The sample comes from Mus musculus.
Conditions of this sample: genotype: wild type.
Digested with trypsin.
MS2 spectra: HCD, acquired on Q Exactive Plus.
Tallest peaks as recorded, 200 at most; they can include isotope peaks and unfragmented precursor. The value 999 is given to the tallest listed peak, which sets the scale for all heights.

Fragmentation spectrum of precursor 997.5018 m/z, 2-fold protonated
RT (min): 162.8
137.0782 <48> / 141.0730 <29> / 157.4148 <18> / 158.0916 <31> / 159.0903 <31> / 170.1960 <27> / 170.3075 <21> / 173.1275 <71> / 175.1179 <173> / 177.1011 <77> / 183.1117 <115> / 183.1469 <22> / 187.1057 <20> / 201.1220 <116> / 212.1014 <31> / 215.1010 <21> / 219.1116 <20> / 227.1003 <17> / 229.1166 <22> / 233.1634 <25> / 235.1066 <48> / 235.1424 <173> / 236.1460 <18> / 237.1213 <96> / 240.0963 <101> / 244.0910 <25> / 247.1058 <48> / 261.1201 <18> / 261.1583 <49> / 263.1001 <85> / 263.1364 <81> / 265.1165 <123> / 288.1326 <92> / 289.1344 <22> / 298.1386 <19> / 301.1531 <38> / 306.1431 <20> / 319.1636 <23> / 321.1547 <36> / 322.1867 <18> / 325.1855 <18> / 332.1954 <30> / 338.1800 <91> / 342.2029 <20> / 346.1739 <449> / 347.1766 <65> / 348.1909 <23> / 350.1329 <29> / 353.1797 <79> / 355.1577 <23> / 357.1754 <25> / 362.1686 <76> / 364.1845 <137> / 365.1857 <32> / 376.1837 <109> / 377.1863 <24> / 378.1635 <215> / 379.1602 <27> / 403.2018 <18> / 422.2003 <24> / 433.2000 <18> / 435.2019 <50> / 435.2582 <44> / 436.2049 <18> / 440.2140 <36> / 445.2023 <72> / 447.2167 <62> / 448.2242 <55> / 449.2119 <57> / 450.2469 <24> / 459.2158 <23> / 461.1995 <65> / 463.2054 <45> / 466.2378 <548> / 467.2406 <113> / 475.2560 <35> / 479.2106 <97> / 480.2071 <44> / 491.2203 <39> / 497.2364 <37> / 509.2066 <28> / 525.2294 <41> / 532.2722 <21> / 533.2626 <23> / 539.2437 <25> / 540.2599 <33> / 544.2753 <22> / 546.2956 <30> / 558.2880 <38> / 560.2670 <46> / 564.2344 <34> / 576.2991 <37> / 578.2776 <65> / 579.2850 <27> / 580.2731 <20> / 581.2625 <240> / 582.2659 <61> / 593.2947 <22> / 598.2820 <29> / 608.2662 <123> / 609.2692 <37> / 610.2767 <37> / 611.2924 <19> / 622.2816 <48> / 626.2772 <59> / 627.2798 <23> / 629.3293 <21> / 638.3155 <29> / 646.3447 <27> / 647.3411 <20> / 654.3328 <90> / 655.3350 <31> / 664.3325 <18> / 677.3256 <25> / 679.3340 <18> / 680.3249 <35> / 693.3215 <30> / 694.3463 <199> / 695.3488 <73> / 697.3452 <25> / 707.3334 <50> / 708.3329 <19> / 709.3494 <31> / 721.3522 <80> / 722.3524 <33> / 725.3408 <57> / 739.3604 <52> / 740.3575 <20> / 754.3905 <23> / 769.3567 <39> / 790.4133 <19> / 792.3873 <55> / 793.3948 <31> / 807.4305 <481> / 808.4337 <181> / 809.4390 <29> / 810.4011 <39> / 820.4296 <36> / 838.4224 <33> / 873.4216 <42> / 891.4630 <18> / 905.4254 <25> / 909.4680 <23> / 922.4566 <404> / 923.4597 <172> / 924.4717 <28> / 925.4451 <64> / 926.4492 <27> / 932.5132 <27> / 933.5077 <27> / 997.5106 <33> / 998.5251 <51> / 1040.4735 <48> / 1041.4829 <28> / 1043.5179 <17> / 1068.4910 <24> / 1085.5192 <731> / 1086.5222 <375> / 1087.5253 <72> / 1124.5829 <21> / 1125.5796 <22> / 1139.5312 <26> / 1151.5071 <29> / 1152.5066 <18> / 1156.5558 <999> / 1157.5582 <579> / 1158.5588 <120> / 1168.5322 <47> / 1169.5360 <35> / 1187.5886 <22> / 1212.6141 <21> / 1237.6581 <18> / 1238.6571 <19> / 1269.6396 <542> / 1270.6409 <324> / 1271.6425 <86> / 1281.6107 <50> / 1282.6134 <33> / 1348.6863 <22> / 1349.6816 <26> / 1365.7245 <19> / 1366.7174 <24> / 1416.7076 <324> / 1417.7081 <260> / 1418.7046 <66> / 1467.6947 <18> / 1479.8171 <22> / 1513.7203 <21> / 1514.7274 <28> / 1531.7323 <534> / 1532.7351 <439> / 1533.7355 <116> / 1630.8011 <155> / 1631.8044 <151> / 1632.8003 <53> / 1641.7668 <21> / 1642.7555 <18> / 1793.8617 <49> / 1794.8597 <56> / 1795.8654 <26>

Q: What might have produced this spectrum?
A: VTYVDFLAYDILDQYR (0.99)

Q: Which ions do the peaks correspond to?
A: y9 at 1156.56, y8 at 1085.52, y9 isotope at 1157.56, y3 at 466.24, y10 at 1269.64, y12 at 1531.73, y6 at 807.43, b3-H2O at 346.17, y12 isotope at 1532.74, y7 at 922.46, y8 isotope at 1086.52, y10 isotope at 1270.64, y11 at 1416.71, y11 isotope at 1417.71, y4 at 581.26, internal YVD at 378.16, y5 at 694.35, y6 isotope at 808.43, internal YV-CO at 235.14, y1 at 175.12, y7 isotope at 923.46, y13 at 1630.80, y13 isotope at 1631.80, b3 at 364.18, internal TY at 265.12, y9 2nd isotope at 1158.56, b2 at 201.12, y12 2nd isotope at 1533.74, b2-H2O at 183.11, y3 isotope at 467.24, internal DFL at 376.18, internal TYVD at 479.21, internal TY-CO at 237.12, y2 at 338.18, y10 2nd isotope at 1271.64, internal DF at 263.10, internal YV at 263.14, internal VDF at 362.17, y5 isotope at 695.35, y8 2nd isotope at 1087.53, a2 at 173.13, y11 2nd isotope at 1418.70, b3-H2O isotope at 347.18, b5 at 578.28, y4 isotope at 582.27, y3-NH3 at 449.21, b6 at 725.34, y14 isotope at 1794.86, y3-H2O at 448.22, y13 2nd isotope at 1632.80, b6-H2O at 707.33, internal FL at 261.16, y14 at 1793.86, internal AY at 235.11, internal TY-H2O at 247.11, b5-H2O at 560.27, internal YVDF at 525.23, y2-NH3 at 321.15, y4-NH3 at 564.23, b7 at 838.42, b3 isotope at 365.19, y1-NH3 at 158.09, internal FLA at 332.20, y6 2nd isotope at 809.44, internal AYD at 350.13, y12-H2O isotope at 1514.73, b5 isotope at 579.29, y9-NH3 at 1139.53, y14 2nd isotope at 1795.87, internal DQ at 244.09, y5-NH3 at 677.33, internal FL-CO at 233.16, y7-NH3 at 905.43, internal LDQ at 357.18, y8-NH3 at 1068.49, internal DFL isotope at 377.19, internal LAY at 348.19, b8 at 909.47, internal DI at 229.12, y12-H2O at 1513.72, internal VD at 215.10, internal VD-CO at 187.11, internal DIL at 342.20, b6-H2O isotope at 708.33, internal YV-CO isotope at 236.15, b8-H2O at 891.46

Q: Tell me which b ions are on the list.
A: b2, b3, b5, b6, b7 and b8.

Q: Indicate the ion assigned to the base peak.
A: The signal at m/z 1156.5558 is annotated y9: the last 9 residues (AYDILDQYR), charge 1+.

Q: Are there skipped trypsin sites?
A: Missed sites: 0.